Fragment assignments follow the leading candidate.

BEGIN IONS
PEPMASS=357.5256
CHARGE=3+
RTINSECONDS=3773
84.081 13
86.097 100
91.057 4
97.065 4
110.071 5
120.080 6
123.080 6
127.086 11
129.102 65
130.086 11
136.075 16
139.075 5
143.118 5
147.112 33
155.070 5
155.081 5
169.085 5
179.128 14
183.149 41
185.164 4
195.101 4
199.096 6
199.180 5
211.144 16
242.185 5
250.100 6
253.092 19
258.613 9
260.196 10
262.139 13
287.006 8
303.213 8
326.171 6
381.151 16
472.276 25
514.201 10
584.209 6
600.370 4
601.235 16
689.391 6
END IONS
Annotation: immonium K-NH3 at 84.081, immonium L/I at 86.097, immonium H at 110.071, y1-H2O at 129.102, y1-NH3 at 130.086, immonium Y at 136.075, y1 at 147.112, y3++ at 179.128, int. LP-CO at 183.149, int. LP at 211.144, y2-H2O at 242.185, b2 at 253.092, y2 at 260.196, b3 at 381.151, b5-NH3 at 584.209, b5 at 601.235
Proposed peptides:
#1 DHQYGLPIK	0.99
PTMs: none
Molecular formula: C49H75N13O14
Theoretical neutral mass: 1069.5556 Da
Mass error: -0.6 ppm
Cleavages seen: 6 of 8
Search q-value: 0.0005
Protein: Nucleolar protein 10 (Nol10, Q5RJG1)
Organism: Mus musculus
Measured neutral mass: 1069.555 Da

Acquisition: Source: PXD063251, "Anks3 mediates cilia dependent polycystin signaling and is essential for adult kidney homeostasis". Biological source: Mus musculus. Protease for the digest: trypsin. Spectra from Q Exactive Plus.